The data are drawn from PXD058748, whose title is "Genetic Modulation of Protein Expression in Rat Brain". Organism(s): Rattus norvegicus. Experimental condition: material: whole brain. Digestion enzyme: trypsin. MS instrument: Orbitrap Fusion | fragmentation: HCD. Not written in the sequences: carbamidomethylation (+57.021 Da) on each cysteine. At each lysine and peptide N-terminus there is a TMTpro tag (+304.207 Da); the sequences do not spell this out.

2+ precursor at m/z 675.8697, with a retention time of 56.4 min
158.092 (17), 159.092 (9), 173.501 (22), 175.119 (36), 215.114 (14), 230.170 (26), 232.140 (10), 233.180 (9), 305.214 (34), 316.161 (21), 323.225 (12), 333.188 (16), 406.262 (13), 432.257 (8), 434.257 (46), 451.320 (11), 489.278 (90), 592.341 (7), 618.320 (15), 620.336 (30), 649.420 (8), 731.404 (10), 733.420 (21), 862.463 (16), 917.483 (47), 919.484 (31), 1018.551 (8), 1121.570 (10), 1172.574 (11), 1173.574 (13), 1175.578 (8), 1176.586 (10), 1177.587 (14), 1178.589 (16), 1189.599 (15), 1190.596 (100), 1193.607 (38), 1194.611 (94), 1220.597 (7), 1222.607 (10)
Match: EWIEGVTGR
Conf.: very strong, 99%
PTMs: only the fixed ones; Precursor mass error: -1.2 ppm; Explained intensity: 53%; Bonds covered: 8 of 8; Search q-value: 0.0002; Protein match: Calponin-1 (Cnn1, Q08290); Location: 36-44; Precursor neutral mass: 1349.725 Da; Residues whose order the peaks leave open: none
Ions assigned: y1 = 175.119 | y2 = 232.140 | y3 = 333.188 | y4 = 432.257 | y5 = 489.278 | y6 = 618.320 | y7 = 731.404 | y8 = 917.483 | b1 = 434.257 | b2 = 620.336 | b3 = 733.420 | b4 = 862.463 | b5 = 919.484 | b6 = 1018.551 | y1-NH3 = 158.092 | y2-NH3 = 215.114 | y3-NH3 = 316.161 | a1 = 406.262 | a2 = 592.341 | imm W = 159.092 | cleaved tag = 305.214